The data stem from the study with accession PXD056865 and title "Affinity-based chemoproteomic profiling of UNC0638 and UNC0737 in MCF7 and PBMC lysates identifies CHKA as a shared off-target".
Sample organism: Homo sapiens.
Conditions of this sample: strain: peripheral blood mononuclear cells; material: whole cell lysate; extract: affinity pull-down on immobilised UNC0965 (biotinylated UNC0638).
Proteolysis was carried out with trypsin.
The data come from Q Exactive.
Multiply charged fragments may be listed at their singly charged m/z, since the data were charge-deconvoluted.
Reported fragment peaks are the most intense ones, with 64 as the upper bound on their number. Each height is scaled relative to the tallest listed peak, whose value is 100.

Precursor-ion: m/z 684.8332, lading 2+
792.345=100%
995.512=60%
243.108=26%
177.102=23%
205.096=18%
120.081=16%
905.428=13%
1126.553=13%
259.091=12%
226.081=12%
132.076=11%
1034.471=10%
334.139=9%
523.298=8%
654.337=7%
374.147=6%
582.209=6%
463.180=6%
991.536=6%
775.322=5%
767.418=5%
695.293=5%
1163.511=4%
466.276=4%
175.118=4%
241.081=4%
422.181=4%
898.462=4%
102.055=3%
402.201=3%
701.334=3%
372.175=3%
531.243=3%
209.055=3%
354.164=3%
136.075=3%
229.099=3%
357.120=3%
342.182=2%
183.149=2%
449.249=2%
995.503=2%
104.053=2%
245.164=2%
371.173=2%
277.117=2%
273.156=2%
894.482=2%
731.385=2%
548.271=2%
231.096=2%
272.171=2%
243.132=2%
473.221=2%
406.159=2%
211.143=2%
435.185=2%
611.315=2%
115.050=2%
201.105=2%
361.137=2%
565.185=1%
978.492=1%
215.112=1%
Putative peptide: NQMPMLMGPPPR
How sure: 99%
Elemental formula: C58H97N17O15S3 | Monoisotopic mass: 1367.6512 Da | Backbone bonds with an ion: 9 of 11 | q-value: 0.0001 | Protein's organism: Homo sapiens
Peak identities: 175.12 [y1], 272.17 [y2], 466.28 [y4], 523.30 [y5], 654.34 [y6], 767.42 [y7], 898.46 [y8], 995.51 [y9], 1126.55 [y10], 243.11 [b2], 374.15 [b3], 449.25 [y4-NH3], 978.49 [y9-NH3], 226.08 [b2-NH3], 357.12 [b3-NH3], 215.11 [a2], 342.18 [internal PML], 473.22 [internal MPML], 104.05 [Imm-M]